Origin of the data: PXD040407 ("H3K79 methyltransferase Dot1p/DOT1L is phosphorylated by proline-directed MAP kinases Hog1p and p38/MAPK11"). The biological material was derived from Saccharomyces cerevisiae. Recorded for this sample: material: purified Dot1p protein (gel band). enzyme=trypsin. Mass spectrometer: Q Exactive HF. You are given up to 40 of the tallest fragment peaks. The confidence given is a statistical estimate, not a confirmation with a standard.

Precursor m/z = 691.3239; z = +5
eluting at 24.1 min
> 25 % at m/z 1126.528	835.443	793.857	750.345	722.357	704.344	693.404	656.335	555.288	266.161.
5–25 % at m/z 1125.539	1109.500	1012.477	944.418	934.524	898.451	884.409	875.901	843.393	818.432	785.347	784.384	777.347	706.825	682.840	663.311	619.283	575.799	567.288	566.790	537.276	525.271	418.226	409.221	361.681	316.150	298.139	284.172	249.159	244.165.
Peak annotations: y_2 +HK = 284.172, y_5 +PSS = 555.288, y_6 +T = 656.335, y_7 +Q = 784.384, y_9 +NN = 1012.477, y_10 +N = 1126.528, y_12^2 +AQ = 663.311, y_13^2 +S = 706.825, y_14^2 +S = 750.345, y_15^2 +S = 793.857, y_16^2 +V = 843.393, y_18^2 +SD = 944.418, b_2 +KH = 266.161, b_7 = 722.357, b_7^2 = 361.681, b_8 +I = 835.443, b_8^2 = 418.226, b_10^2 +VD = 525.271, b_11^2 +T = 575.799, b_13^2 +VD = 682.840, b_17^2 = 884.409, y_5-18 = 537.276, y_10-17 = 1109.500, y_11-17^2 = 619.283, y_15-17^2 = 785.347, b_7-18 = 704.344, b_8-18^2 = 409.221, b_11-18^2 = 566.790, b_11-17^2 = 567.288, b_17-17^2 = 875.901, int VDT-18 = 298.139, int VDT = 316.150
Best candidate: KHPSNASIVDTVDSNSDVSSSAQNNNQTPSSHK
Match probability: 0.99
Modified residues: none; Elemental formula: C138H222N46O58; Error: -0.1 ppm; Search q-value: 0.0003; Protein match: MAP-homologous protein 1 (MHP1, P43638); Location: 351-383; Taxon: Saccharomyces cerevisiae; Order not shown by the fragments: K1-H2, P3-S7, V9-D10, V12-D13, S14-N15, S16-D17, A22-Q23, P29-S31, H32-K33